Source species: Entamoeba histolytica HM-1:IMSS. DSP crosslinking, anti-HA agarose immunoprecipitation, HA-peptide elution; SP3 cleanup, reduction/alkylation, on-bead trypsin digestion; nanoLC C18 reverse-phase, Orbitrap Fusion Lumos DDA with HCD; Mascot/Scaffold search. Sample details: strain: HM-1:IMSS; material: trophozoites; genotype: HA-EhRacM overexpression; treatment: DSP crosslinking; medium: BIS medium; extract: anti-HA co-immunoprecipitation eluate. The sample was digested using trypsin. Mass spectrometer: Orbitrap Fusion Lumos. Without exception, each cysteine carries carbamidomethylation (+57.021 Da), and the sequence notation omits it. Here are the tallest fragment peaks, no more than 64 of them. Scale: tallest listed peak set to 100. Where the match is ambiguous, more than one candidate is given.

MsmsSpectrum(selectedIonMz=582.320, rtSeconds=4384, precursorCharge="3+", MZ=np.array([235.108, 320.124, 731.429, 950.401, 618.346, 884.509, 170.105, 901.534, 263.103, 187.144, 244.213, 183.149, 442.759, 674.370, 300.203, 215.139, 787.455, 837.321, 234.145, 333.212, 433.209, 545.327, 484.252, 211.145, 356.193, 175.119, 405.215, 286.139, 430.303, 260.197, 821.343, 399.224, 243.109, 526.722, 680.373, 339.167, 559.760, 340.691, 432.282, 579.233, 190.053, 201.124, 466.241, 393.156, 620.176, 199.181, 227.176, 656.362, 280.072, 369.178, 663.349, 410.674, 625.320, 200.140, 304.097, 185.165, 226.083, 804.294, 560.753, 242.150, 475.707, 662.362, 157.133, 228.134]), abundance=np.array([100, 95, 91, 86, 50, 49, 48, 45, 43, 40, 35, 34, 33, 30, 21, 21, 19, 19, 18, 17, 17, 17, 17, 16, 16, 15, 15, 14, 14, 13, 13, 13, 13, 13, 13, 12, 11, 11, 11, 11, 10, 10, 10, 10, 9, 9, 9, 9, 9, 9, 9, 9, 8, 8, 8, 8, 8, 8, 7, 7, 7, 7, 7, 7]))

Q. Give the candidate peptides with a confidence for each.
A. QNLQITYPLEN[Deamidated]GIIK
Confidence: 0.99

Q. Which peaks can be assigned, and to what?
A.
y2 +IK: 260.197
y3++ +I: 187.144
y4 +G: 430.303
y5 +N[Deamidated]: 545.327
y6 +E: 674.370
y7 +L: 787.455
y8 +P: 884.509
y8++: 442.759
b2 +QN: 243.109
b3 +L: 356.193
b4 +Q: 484.252
y6-H2O: 656.362
b2-NH3: 226.083
b3-NH3: 339.167
b4-H2O: 466.241
b6-H2O: 680.373
int N[Deamidated]GI: 286.139
int N[Deamidated]GII: 399.224
int PLEN[Deamidated]GI: 625.320

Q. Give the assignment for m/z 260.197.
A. It is y2 at m/z 260.197: the last 2 residues (IK), charge 1+.